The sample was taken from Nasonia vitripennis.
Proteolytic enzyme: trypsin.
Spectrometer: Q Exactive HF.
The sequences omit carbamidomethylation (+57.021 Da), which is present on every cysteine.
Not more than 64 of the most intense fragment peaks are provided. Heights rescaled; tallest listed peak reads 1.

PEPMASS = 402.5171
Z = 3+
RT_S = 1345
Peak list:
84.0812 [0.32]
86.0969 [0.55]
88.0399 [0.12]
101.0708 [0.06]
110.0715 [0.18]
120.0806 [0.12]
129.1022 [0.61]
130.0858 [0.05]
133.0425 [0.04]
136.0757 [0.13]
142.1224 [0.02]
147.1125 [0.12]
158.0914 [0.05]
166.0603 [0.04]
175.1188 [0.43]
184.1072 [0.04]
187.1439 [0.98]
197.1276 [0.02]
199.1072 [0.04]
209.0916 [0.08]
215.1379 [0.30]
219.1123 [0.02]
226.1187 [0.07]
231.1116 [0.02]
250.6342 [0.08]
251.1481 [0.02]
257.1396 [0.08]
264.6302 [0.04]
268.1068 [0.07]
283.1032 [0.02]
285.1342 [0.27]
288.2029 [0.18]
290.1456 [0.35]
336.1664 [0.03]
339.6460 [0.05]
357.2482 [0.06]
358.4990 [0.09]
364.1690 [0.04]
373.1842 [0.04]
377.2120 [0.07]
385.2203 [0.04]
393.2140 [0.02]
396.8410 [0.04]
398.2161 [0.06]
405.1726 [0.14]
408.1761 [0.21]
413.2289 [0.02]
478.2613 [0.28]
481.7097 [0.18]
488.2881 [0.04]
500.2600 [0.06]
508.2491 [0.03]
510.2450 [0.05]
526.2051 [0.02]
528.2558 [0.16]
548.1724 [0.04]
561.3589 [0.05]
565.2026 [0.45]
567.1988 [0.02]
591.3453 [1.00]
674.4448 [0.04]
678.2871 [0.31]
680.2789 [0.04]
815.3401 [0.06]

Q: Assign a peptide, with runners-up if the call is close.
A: DKFHLCDDR [0.99]

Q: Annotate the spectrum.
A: 86.0969 = L/I immonium, 565.2026 = y_4, 175.1188 = y_1, 290.1456 = y_2, 84.0812 = K-NH3 immonium, 678.2871 = y_5, 408.1761 = y_6^2, 481.7097 = y_7^2, 110.0715 = H immonium, 528.2558 = b_4, 405.1726 = y_3, 88.0399 = a_1, 120.0806 = F immonium, 226.1187 = b_2-H2O, 815.3401 = y_6, 500.2600 = a_4, 398.2161 = internal FHL, 339.6460 = y_5^2, 158.0914 = y_1-NH3, 510.2450 = b_4-H2O, 396.8410 = p-NH3^3, 264.6302 = b_4^2, 548.1724 = y_4-NH3, 373.1842 = b_3-H2O, 133.0425 = C(cam) immonium, 526.2051 = internal HLCD, 283.1032 = y_4^2, 413.2289 = internal KFH